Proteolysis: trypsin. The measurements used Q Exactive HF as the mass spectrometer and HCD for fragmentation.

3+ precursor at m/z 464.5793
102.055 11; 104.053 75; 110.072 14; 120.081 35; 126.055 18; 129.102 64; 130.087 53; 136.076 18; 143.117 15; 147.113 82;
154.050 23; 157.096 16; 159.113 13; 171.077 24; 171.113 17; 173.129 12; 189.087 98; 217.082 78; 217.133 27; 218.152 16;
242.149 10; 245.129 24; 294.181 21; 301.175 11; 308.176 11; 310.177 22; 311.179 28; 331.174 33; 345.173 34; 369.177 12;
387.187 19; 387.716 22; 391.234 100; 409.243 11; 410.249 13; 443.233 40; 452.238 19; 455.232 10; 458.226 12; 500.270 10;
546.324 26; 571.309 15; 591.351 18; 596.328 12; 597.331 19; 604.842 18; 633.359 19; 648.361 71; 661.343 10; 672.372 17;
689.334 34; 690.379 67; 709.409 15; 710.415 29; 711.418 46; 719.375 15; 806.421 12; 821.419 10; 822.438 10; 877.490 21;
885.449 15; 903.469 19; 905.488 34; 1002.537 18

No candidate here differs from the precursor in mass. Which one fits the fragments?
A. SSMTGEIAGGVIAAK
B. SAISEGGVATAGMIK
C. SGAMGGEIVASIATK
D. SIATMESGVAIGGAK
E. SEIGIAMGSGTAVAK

E

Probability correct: 0.99
Peak annotations: 147.113 -> y1 | 218.152 -> y2 | 159.113 -> y3^2+ | 546.324 -> y6 | 633.359 -> y7 | 690.379 -> y8 | 821.419 -> y9 | 217.082 -> b2 | 387.187 -> b4 | 500.270 -> b5 | 571.309 -> b6 | 129.102 -> y1-18 | 130.087 -> y1-17 | 308.176 -> y7-18^2+ | 672.372 -> y8-18 | 369.177 -> b4-18 | 189.087 -> a2 | 242.149 -> int GIA | 102.055 -> imm. E | 104.053 -> imm. M